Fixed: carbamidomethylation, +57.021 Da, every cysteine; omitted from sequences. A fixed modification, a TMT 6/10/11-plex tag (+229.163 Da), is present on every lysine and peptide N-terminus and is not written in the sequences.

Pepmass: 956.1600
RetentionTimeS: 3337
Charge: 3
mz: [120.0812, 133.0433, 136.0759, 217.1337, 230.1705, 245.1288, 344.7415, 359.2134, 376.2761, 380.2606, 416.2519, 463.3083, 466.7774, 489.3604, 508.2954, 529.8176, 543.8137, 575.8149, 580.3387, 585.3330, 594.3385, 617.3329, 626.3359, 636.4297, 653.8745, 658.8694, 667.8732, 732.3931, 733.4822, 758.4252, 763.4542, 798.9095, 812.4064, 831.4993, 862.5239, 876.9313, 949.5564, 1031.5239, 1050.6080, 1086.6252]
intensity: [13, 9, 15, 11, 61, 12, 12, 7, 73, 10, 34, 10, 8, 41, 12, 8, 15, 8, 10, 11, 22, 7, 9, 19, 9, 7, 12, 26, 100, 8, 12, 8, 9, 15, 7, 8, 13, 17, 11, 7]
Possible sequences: {"EKDTM(+15.99)ATFECETSEPFIK": 0.99}
Formula: C117[13C]12H203N24[15N]3O41S2
Monoisotopic mass: 2865.4385 Da
Precursor mass error: +6.9 ppm
Residues the ladder does not order: K2-D3, M5-A6, F8-E11
Ion assignments: immonium F (120.08); immonium C(cam) (133.04); internal-PF-28 (217.13); whole tag (230.17); internal-PF (245.13); b1 (359.21); y1 (376.28); b3^2+ (416.25); b4^2+ (466.78); y2 (489.36); b6^2+ (575.81); b7-18^2+ (617.33); b7^2+ (626.34); y3 (636.43); y4 (733.48); b3 (831.50); y5 (862.52); y6 (949.56); y7 (1050.61); b6-64 (1086.63)

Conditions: Sample organism: Mus musculus. Sample details: material: skeletal muscle. The proteins had been digested by trypsin. Mass spectrometer: Q Exactive HF.